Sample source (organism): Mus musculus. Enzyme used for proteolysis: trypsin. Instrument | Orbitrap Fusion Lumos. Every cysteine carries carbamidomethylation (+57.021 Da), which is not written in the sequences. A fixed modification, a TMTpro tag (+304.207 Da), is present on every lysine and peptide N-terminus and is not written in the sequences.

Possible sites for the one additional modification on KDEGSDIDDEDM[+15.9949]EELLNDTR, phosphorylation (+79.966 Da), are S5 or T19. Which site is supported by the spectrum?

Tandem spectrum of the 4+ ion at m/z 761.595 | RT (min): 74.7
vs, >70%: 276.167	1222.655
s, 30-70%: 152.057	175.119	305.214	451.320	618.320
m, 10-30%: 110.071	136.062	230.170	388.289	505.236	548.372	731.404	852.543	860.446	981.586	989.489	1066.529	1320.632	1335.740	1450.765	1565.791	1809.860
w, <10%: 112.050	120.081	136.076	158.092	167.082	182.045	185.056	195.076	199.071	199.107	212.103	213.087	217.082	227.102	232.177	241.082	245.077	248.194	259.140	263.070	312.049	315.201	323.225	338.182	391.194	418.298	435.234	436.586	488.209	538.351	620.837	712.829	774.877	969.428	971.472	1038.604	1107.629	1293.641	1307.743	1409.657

Take y2 at 276.167, y5 at 618.320 and y6 at 731.404: this evidence fits S5 and not T19. The site is S5, and the peptide is written KDEGS[+79.9663]DIDDEDM[+15.9949]EELLNDTR.

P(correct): 0.99
Peak assignments: y1-NH3 = 158.092, y1 = 175.119, int(DT-H2O) = 199.071, int(DT) = 217.082, int(DE) = 245.077, y2-NH3 = 259.140, int(DM[+15.9949]) = 263.070, y2 = 276.167, whole tag = 305.214, y3 = 391.194, y4-NH3 = 488.209, y4 = 505.236, y5 = 618.320, y6 = 731.404, b8^2 = 774.877, b2 = 852.543, y7 = 860.446, y8-H2O = 971.472, b3 = 981.586, y8 = 989.489, b4 = 1038.604, b5-H3PO4 = 1107.629, b6-H3PO4 = 1222.655, b6 = 1320.632, b7-H3PO4 = 1335.740, b8-H3PO4 = 1450.765, b9-H3PO4 = 1565.791, b11-H3PO4 = 1809.860